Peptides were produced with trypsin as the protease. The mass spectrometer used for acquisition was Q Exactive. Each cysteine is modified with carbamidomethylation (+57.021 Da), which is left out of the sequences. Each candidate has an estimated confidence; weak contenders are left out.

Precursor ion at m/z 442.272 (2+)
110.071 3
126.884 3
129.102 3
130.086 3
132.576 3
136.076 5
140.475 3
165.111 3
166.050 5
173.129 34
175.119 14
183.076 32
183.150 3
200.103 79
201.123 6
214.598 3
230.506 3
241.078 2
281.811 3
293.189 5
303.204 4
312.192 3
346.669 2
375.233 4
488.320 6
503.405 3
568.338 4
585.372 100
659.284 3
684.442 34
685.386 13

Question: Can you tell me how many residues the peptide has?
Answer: A total of 8 residues.

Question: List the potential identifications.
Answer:
1. AQVPITVR, probability 0.99

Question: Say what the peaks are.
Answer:
173.129	internal TV-CO
175.119	y1
183.076	b2-NH3
200.103	b2
201.123	internal TV
293.189	y5^2
312.192	internal PIT
375.233	y3
488.320	y4
585.372	y5
684.442	y6

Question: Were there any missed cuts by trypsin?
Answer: Zero.

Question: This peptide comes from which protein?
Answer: Acetoin:2,6-dichlorophenolindophenol oxidoreductase subunit beta (acoB, A0AAP3YIT8), residues 122 to 129 (shared; other genes: 1).

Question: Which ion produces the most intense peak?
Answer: The m/z 585.372 peak is y5, meaning the last 5 residues (PITVR), charge 1+.

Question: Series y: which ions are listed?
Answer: y1, y3, y4, y5 and y6.